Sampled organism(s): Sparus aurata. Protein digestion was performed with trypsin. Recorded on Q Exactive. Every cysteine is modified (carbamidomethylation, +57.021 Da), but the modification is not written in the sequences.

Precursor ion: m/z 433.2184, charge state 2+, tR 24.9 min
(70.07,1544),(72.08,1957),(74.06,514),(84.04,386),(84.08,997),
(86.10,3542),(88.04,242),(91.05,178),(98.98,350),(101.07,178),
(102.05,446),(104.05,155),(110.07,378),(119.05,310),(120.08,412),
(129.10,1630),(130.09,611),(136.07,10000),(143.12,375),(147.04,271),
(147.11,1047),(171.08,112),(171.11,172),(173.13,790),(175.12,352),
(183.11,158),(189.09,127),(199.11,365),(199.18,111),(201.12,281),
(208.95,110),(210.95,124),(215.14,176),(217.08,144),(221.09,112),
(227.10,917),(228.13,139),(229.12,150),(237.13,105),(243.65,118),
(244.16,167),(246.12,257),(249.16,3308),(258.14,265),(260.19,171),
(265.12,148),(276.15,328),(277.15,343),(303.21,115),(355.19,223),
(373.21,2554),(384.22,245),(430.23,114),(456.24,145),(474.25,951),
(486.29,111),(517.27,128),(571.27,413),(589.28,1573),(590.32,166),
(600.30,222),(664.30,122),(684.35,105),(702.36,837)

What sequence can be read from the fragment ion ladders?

Since the precursor at m/z 433.2184 has charge 2+, its neutral mass is 864.422 Da.

y series, read from the C-terminus, starting from water plus a proton (19.018):
y1 147.11: +128.09 = K
y2 276.15: +129.04 = E
y3 373.21: +97.06 = P
y4 474.25: +101.04 = T
y5 589.28: +115.03 = D
y6 702.36: +113.08 = L/I
Remaining mass between the last y ion and MH+: 163.07 = Y

Peptide: YLDTPEK | calculated mass: 864.423 Da. Note that the steps do not separate L from I.

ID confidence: almost certain
Peaks accounted for: 147.11 (y1); 276.15 (y2); 373.21 (y3); 474.25 (y4); 589.28 (y5); 702.36 (y6); 277.15 (b2); 129.10 (y1-H2O); 130.09 (y1-NH3); 258.14 (y2-H2O); 355.19 (y3-H2O); 456.24 (y4-H2O); 229.12 (y4-NH3 2+); 571.27 (y5-H2O); 684.35 (y6-H2O); 249.16 (a2); 171.11 (internal TP-CO); 189.09 (internal DT-CO); 199.11 (internal TP); 217.08 (internal DT); 227.10 (internal PE); 70.07 (imm P); 74.06 (imm T); 84.04 (imm E-H2O); 84.08 (imm K-NH3); 86.10 (imm L/I); 88.04 (imm D); 102.05 (imm E); 136.07 (imm Y)